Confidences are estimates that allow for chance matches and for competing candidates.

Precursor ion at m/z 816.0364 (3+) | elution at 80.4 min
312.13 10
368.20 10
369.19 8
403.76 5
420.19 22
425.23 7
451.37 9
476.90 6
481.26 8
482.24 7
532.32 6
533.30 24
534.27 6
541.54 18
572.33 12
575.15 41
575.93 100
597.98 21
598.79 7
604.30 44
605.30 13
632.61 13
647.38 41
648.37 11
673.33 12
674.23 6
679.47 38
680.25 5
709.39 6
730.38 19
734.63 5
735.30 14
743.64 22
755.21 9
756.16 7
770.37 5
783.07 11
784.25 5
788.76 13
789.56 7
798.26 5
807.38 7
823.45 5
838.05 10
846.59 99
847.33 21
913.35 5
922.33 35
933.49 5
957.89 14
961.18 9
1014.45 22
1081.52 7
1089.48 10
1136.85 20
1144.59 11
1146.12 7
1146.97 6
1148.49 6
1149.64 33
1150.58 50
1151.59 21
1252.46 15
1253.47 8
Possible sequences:
* [TMTpro]-DIAC[Trioxidation]GC[Methylthio]QYLEENHFIHR (0.90)
Modified residues: a TMTpro tag on the N-terminus, trioxidation on C4 and methylthio (MMTS) blocking on C6 | Mass error: +1.5 ppm | Matched intensity: 46% | Backbone bonds with an ion: 15 of 16 | Source protein: ALK tyrosine kinase receptor (ALK, Q9UM73) | Location: 1232-1248 | Neutral mass: 2445.087 Da
Marked peaks: 312.13 (y2); 425.23 (y3); 572.33 (y4); 709.39 (y5); 823.45 (y6); 476.90 (y7 2+); 1081.52 (y8); 541.54 (y8 2+); 597.98 (y9 2+); 679.47 (y10 2+); 743.64 (y11 2+); 846.59 (y13 2+); 922.33 (y14 2+); 957.89 (y15 2+); 420.19 (b1); 533.30 (b2); 604.30 (b3); 755.21 (b4); 961.18 (b6); 1089.48 (b7); 1252.46 (b8); 1136.85 (b16 2+); 532.32 (y8-H2O 2+); 534.27 (b2 iso1); 605.30 (b3 iso1); 1253.47 (b8 iso1)

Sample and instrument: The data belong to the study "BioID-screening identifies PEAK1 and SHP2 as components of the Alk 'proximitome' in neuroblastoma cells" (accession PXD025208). The biological material was derived from Homo sapiens. The study used BioID proximity labelling to identify proteins near the receptor tyrosine kinase ALK in neuroblastoma cells. Cells expressing inducible ALK-BirA* fusions were stimulated with ALKAL ligands with or without the ALK inhibitor lorlatinib. Biotinylated proteins were pulled down and quantified by TMT multiplexing. Experimental condition: strain: neuroblastoma cell line expressing inducible ALK-BirA*; material: cells; extract: streptavidin pull-down of biotinylated proteins. Proteins were cut into peptides with trypsin. The measurements used Orbitrap Fusion Lumos as the mass spectrometer and CID for fragmentation. Fragments were measured at unit resolution, so match them within 0.5 m/z.